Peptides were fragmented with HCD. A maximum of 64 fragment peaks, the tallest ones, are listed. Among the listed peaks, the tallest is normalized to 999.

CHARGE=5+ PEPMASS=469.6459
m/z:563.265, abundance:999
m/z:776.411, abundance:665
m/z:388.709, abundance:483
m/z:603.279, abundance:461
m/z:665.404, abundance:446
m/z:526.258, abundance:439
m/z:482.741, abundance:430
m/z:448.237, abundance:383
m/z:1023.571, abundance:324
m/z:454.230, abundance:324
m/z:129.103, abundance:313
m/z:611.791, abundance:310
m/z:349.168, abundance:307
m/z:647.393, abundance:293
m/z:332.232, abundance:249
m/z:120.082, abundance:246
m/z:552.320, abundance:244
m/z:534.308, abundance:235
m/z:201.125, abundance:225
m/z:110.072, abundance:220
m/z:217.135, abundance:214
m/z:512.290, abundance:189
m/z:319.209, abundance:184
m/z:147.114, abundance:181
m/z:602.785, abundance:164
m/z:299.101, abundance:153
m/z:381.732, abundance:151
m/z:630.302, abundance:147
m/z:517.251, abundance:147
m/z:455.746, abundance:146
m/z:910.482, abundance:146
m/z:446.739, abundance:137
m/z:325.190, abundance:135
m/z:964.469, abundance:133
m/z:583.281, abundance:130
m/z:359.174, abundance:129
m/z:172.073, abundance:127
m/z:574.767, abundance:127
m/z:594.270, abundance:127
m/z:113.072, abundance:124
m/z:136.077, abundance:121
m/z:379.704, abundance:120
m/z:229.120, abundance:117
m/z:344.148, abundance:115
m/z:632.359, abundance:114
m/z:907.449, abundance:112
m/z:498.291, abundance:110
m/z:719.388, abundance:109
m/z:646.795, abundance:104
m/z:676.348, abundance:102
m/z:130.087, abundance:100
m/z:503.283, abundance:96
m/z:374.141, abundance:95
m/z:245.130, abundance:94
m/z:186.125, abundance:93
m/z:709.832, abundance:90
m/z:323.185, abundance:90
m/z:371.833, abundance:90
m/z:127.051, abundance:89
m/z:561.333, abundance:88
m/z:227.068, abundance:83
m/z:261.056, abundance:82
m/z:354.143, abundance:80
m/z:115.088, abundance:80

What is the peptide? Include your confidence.
ITLHSLPFGGVGNSGMGSYHGKK
Est. probability: 99%
Runners-up: none

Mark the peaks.
mz,ion
110.072,Imm-H
120.082,Imm-F
129.103,y1-H2O
130.087,y1-NH3
136.077,Imm-Y
147.114,y1
172.073,int GN
186.125,int GK
201.125,int SL
217.135,int PF-CO
245.130,int PF
323.185,int HGK
332.232,y3
359.174,int PFGG
379.704,y7-H2O++
381.732,b7++
388.709,y7++
454.230,y8++
482.741,y9++
503.283,b10-H2O++
512.290,b10++
517.251,y10-H2O++
526.258,y10++
534.308,b5-H2O
552.320,b5
574.767,y11-NH3++
583.281,y11++
602.785,y12-H2O++
603.279,y12-NH3++
611.791,y12++
632.359,y5
647.393,b6-H2O
665.404,b6
709.832,y15-NH3++
719.388,y6
776.411,y7
907.449,y8
964.469,y9
1023.571,b10